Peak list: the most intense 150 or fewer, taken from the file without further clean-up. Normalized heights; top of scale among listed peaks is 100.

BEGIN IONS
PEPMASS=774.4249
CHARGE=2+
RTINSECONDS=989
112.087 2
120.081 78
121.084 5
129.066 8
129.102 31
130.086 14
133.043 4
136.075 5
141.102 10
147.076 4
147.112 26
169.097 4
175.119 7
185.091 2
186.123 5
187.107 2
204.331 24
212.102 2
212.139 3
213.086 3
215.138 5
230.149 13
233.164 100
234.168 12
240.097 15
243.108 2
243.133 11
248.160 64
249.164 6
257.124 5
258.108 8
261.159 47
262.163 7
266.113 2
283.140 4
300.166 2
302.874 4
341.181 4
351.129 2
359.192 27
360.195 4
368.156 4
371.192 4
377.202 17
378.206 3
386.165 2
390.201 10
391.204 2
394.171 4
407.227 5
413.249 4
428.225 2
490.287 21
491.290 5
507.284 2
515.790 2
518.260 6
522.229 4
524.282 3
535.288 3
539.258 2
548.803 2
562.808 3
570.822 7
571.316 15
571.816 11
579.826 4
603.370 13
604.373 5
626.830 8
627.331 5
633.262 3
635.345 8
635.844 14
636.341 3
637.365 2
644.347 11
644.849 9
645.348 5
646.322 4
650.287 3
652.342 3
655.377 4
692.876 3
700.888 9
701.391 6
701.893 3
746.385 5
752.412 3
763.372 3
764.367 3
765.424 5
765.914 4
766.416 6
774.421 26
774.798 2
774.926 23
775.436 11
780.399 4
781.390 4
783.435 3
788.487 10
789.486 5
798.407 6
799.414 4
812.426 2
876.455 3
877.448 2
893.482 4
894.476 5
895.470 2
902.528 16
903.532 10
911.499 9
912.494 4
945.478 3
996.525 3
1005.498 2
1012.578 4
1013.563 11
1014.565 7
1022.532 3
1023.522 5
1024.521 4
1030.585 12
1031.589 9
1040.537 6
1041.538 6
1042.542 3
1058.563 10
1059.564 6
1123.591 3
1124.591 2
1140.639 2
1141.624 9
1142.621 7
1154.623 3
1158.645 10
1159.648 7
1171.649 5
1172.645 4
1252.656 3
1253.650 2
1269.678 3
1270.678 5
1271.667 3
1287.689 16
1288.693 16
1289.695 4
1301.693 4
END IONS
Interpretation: FLEQQNK[Carbamidomethyl]LLETK
P(correct): 90%
Runners-up: none
Formula: C69H114N18O22 | Calculated mass: 1546.8355 Da | Matched intensity: 76% | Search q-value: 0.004 | Residues the ladder does not order: none
Assignments: 120.08 imm F | 121.08 imm F iso1 | 129.10 y1-18 | 130.09 y1-17 | 147.11 y1 | 215.14 LE-28 internal | 230.15 y2-18 | 233.16 a2 | 234.17 a2 iso1 | 240.10 EQ-18 internal | 243.11 QN internal | 243.13 LE internal | 248.16 y2 | 249.16 y2 iso1 | 257.12 QQ internal | 258.11 EQ internal | 261.16 b2 | 262.16 b2 iso1 | 300.17 NK[Carbamidomethyl] internal | 359.19 y3-18 | 360.20 y3-18 iso1 | 368.16 EQQ-18 internal | 371.19 LEQ internal | 377.20 y3 | 378.21 y3 iso1 | 386.17 EQQ internal | 390.20 b3 | 391.20 b3 iso1 | 413.25 NK[Carbamidomethyl]L internal | 428.23 QNK[Carbamidomethyl] internal | 490.29 y4 | 491.29 y4 iso1 | 507.28 y8-17^2 | 518.26 b4 | 570.82 y9-18^2 | 571.32 y9-17^2 | 571.82 y9-17^2 iso1 | 579.83 y9^2 | 603.37 y5 | 604.37 y5 iso1 | 635.35 y10-18^2 | 644.35 y10^2 | 644.85 y10^2 iso1 | 645.35 y10^2 iso2 | 646.32 b5 | 700.89 y11^2 | 701.39 y11^2 iso1 | 701.89 y11^2 iso2 | 765.42 precursor-18^2 | 765.91 precursor-17^2 | 766.42 precursor-17^2 iso1 | 774.42 precursor^2 | 774.93 precursor^2 iso1 | 788.49 y6 | 789.49 y6 iso1 | 902.53 y7 | 903.53 y7 iso1 | 945.48 b7 | 1012.58 y8-18 | 1013.56 y8-17 | 1014.57 y8-17 iso1 | 1030.59 y8 | 1031.59 y8 iso1 | 1041.54 b8-17 | 1042.54 b8-17 iso1 | 1058.56 b8 | 1059.56 b8 iso1 | 1140.64 y9-18 | 1141.62 y9-17 | 1142.62 y9-17 iso1 | 1154.62 b9-17 | 1158.65 y9 | 1159.65 y9 iso1 | 1171.65 b9 | 1172.65 b9 iso1 | 1269.68 y10-18 | 1287.69 y10 | 1288.69 y10 iso1 | 1289.70 y10 iso2

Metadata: Organism of origin: Mus musculus. The enzyme used for digestion was trypsin. Instrument: Q Exactive; fragmentation: HCD.